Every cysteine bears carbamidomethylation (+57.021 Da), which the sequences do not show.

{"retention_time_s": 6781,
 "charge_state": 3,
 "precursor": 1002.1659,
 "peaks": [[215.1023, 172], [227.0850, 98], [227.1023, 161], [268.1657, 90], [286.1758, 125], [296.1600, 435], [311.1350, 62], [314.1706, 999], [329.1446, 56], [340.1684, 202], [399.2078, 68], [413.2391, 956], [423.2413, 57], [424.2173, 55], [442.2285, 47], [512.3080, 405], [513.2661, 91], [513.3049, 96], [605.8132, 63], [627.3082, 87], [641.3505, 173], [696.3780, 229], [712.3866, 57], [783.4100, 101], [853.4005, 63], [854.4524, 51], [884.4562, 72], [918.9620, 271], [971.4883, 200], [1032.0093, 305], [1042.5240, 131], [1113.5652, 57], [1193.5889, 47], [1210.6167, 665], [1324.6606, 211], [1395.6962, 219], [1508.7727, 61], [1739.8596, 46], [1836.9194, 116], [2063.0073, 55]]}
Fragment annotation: [(399.2078, "y3"), (696.3780, "y6"), (783.4100, "y7"), (884.4562, "y8"), (971.4883, "y9"), (1042.5240, "y10"), (1113.5652, "y11"), (1210.6167, "y12"), (605.8132, "y12^2"), (1324.6606, "y13"), (1395.6962, "y14"), (1508.7727, "y15"), (1739.8596, "y18"), (1836.9194, "y19"), (918.9620, "y19^2"), (2063.0073, "y21"), (1032.0093, "y21^2"), (215.1023, "b2"), (314.1706, "b3"), (413.2391, "b4"), (512.3080, "b5"), (641.3505, "b6"), (712.3866, "b7"), (1193.5889, "y12-NH3"), (296.1600, "b3-H2O"), (286.1758, "a3"), (227.1023, "internal-EP"), (329.1446, "internal-PSGS"), (442.2285, "internal-PSGSI"), (513.2661, "internal-PSGSIA")]
Peptide candidates:
  [Acetyl]-ATVVVEATEPEPSGSIANPAASTSPSLSHR [0.99]
PTMs: acetylation on the N-terminus
Theoretical neutral mass: 3003.4785 Da
Precursor error: -0.9 ppm
Protein match: Microtubule-associated protein 1B (MAP1B, P46821)
Protein positions: 2-31
Organism: Homo sapiens
Observed mass: 3003.476 Da

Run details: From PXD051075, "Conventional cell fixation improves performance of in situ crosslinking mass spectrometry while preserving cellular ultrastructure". The study covers Escherichia coli and Homo sapiens. The sample: strain: A549; material: cells; treatment: 4% formaldehyde fixation + 0.1% Triton X-100 permeabilization; dose: 1 mM labeling reagent; time: 30 min labeling; medium: Ham's F-12K with 10% FBS. Protease for the digest: trypsin. Data were collected with HCD fragmentation on Orbitrap Eclipse.